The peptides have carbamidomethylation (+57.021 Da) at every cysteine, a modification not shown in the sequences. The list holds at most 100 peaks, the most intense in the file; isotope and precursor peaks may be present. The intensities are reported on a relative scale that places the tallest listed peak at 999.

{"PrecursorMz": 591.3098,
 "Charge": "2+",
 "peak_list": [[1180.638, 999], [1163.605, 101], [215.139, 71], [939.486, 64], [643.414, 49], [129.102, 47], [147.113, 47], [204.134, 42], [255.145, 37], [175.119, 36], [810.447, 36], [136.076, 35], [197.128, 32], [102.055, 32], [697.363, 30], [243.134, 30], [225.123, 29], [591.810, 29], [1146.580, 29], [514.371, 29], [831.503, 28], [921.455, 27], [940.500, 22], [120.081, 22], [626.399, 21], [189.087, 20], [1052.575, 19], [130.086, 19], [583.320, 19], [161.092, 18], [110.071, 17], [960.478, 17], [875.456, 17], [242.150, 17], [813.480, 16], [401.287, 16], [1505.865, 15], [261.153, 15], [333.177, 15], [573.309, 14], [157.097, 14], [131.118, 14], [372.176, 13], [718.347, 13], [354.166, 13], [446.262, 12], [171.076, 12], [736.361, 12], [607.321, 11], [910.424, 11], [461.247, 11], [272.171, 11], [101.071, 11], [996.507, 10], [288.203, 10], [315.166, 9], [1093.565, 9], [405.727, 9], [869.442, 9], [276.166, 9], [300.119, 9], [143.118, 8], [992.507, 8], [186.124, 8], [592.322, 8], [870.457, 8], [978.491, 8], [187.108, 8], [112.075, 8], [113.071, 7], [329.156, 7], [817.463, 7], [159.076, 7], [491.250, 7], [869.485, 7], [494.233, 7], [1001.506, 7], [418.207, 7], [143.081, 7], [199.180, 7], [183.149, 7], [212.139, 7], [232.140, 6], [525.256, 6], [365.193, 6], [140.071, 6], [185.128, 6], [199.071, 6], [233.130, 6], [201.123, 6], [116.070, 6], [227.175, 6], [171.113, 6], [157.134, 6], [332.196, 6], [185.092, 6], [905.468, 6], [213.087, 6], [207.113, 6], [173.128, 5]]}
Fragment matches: a(1) at 102.055, imm(H) at 110.071, y(1)-H2O at 129.102, y(1)-NH3 at 130.086, y(1) at 147.113, y(2)-H2O at 186.124, y(2)-NH3 at 187.108, y(2) at 204.134, a(2) at 215.139, b(2)-H2O at 225.123, b(2) at 243.134, y(3)-H2O at 315.166, y(3) at 333.177, b(3)-H2O at 354.166, int LNH at 365.193, b(3) at 372.176, y(7) 2+ at 405.727, y(4) at 446.262, y(8)-H2O 2+ at 461.247, int ELNH at 494.233, y(5) at 583.320, y(6) at 697.363, b(6)-H2O at 718.347, b(6) at 736.361, y(7) at 810.447, y(8) at 939.486, b(8)-H2O at 960.478, b(8) at 978.491, y(9) at 1052.575
Sequence: ELELNHLEGK
Probability correct: 0.99
Modified residues: none; Molecular formula: C51H84N14O18; Monoisotopic mass: 1180.6088 Da; Precursor mass error: -3.2 ppm; Explained intensity: 25%

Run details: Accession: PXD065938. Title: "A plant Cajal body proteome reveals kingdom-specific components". Sample origin: Nicotiana benthamiana. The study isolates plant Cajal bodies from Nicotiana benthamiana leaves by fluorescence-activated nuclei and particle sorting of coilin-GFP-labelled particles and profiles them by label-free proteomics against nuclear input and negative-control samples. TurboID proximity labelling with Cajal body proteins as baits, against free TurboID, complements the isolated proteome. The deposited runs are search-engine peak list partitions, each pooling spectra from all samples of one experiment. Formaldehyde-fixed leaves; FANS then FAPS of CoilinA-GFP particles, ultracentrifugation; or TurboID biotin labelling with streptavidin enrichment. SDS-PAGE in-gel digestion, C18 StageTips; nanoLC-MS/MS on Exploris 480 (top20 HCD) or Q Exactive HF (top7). Conditions of this sample: material: leaf nuclear fractions and isolated Cajal bodies; extract: fluorescence-activated sorted nuclei and particles, crosslink reversed; method: label-free, Orbitrap Exploris 480, top20 HCD; pooled peak list. For digestion, trypsin was used. Multiply charged fragments may be listed at their singly charged m/z, since the data were charge-deconvoluted.